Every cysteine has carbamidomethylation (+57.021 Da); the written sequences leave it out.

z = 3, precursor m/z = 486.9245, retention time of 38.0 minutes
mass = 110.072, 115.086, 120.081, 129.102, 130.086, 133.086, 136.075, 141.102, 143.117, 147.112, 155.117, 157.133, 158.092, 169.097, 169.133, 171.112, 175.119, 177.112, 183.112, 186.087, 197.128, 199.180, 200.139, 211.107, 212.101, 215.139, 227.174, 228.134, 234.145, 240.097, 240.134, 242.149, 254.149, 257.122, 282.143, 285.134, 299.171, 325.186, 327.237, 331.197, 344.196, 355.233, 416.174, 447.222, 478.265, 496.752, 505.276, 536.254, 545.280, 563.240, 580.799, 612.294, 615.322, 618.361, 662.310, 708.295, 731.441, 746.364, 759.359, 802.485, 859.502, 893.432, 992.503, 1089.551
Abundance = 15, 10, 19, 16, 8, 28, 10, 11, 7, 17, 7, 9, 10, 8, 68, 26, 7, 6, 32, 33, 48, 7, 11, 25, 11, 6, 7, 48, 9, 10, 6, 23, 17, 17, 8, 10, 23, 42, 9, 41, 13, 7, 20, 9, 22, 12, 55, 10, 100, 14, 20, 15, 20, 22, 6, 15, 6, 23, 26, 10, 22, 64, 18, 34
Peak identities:
| m/z | ion |
|---|---|
| 110.072 | imm. H |
| 120.081 | imm. F |
| 129.102 | y1-H2O |
| 130.086 | y1-NH3 |
| 141.102 | internal AP-CO |
| 147.112 | y1 |
| 158.092 | internal NA-CO |
| 169.097 | internal AP |
| 169.133 | internal PV-CO |
| 186.087 | internal NA |
| 197.128 | internal PV |
| 200.139 | a2 |
| 211.107 | b2-NH3 |
| 228.134 | b2 |
| 234.145 | y2 |
| 240.134 | internal AAP |
| 257.122 | internal NAA |
| 282.143 | b3-NH3 |
| 285.134 | internal HF |
| 299.171 | b3 |
| 331.197 | y3 |
| 344.196 | internal PVF |
| 416.174 | internal FMH |
| 447.222 | y7++ |
| 478.265 | y4 |
| 496.752 | y8++ |
| 545.280 | y9++ |
| 563.240 | internal FMHF |
| 580.799 | y10++ |
| 612.294 | internal PVFMH |
| 615.322 | y5 |
| 746.364 | y6 |
| 759.359 | internal PVFMHF |
| 893.432 | y7 |
| 992.503 | y8 |
| 1089.551 | y9 |
Rank 1: LNAAPVFMHFPSK
Probability: 99%
Modifications: none | Calculated monoisotopic mass: 1457.7489 Da | Matched intensity: 67% | Backbone bonds with an ion: 11 of 12 | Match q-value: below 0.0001 | From protein: Tumor suppressor candidate 3 (NEZAVI_LOCUS403, A0A9P0H0R4) | Position in protein: 125-137 | Taxon: Nezara viridula | Observed mass: 1457.752 Da
Likely also present: LGAIIPNFK (2+), giving b2 171.112, b3 242.149, b4 355.233, y4 505.276, y5 618.361, y6 731.441, y7 802.485, y8 859.502

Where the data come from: Species sampled: Nezara viridula. Sample details: material: salivary glands; sex and stage: mature female; extract: soluble protein extract, trypsin digest. Digestion enzyme: trypsin. Instrument used: Q Exactive Plus.